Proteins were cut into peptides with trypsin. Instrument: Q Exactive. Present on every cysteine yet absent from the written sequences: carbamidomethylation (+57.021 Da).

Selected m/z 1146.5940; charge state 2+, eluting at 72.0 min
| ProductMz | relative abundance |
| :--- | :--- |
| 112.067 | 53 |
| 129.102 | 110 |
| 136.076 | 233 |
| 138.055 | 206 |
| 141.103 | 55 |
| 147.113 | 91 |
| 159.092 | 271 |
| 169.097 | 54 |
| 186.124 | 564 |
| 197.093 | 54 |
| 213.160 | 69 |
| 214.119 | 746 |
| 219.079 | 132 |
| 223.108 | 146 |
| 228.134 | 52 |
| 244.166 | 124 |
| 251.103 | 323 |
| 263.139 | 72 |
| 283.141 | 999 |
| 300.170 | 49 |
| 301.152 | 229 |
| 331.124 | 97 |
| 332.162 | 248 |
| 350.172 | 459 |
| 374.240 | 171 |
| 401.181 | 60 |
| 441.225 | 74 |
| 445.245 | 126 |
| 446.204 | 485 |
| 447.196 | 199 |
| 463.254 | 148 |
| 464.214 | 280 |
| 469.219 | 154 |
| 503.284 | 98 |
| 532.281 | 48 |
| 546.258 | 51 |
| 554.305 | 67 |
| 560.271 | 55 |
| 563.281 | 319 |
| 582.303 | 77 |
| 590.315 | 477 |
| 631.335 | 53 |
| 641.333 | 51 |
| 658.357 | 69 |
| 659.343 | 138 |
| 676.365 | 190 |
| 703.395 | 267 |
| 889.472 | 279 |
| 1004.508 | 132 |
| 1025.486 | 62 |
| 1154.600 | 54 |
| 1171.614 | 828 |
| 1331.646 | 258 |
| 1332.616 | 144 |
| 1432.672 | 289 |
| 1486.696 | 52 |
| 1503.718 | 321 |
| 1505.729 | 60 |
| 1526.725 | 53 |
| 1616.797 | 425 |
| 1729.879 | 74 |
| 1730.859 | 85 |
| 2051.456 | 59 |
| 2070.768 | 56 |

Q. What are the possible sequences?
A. NVSYVLLATCPANWLSENIK (high, 99%)

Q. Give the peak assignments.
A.
mz,ion
129.102,y1-18
136.076,Imm-Y
141.103,internal-PA-28
147.113,y1
159.092,Imm-W
169.097,internal-PA
186.124,a2
197.093,b2-17
213.160,internal-VL
214.119,b2
223.108,internal-SY-28
228.134,internal-NI
251.103,internal-SY
263.139,internal-YV
283.141,b3-18
300.170,internal-WL
301.152,b3
331.124,internal-SEN
332.162,internal-VSY-18
350.172,internal-VSY
374.240,y3
446.204,b4-18
447.196,b4-17
463.254,internal-SYVL
464.214,b4
469.219,internal-PANW
503.284,y4
546.258,b5-17
563.281,b5
582.303,internal-PANWL
590.315,y5
658.357,b6-18
659.343,b6-17
676.365,b6
703.395,y6
889.472,y7
1154.600,y10-17
1171.614,y10
1331.646,y11
1432.672,y12
1486.696,y13-17
1503.718,y13
1616.797,y14
1729.879,y15

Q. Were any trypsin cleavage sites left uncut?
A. There are none.

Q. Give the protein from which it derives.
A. Methyl-accepting chemotaxis protein (TPE_1979, S6A117, Treponema pedis), residues 165 to 184.

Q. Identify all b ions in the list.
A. b2, b3, b4, b5 and b6.